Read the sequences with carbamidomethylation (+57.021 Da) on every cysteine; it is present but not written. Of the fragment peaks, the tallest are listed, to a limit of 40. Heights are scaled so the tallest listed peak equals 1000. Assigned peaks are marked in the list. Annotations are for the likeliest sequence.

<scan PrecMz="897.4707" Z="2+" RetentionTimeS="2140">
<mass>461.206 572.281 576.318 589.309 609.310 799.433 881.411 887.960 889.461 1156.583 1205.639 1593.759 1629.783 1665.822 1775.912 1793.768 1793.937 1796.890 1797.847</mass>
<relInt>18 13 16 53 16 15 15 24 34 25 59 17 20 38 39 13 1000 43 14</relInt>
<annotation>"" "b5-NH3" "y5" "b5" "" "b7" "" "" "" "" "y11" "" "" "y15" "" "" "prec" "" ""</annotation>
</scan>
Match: KQFGQPIGSFQLMQGK
Reliability: 90%
PTMs: none | Chemical formula: C81H128N22O22S | Bonds covered: 4 of 15 | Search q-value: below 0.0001 | Protein match: Isovaleryl-CoA dehydrogenase, mitochondrial (CCNA_02254, A0A0H3C9D3) | Residues: 275-290 | Taxon: Caulobacter vibrioides | Order not fixed by the main ion series: Q2-Q5, P6-I7, G8-Q11, L12-K16

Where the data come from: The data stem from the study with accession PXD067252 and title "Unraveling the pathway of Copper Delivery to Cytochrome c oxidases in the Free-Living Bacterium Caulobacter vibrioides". The material is from Caulobacter vibrioides NA1000. Experimental condition: strain: NA1000; material: whole cells. Proteolytic enzyme: trypsin. Instrument used: timsTOF Pro.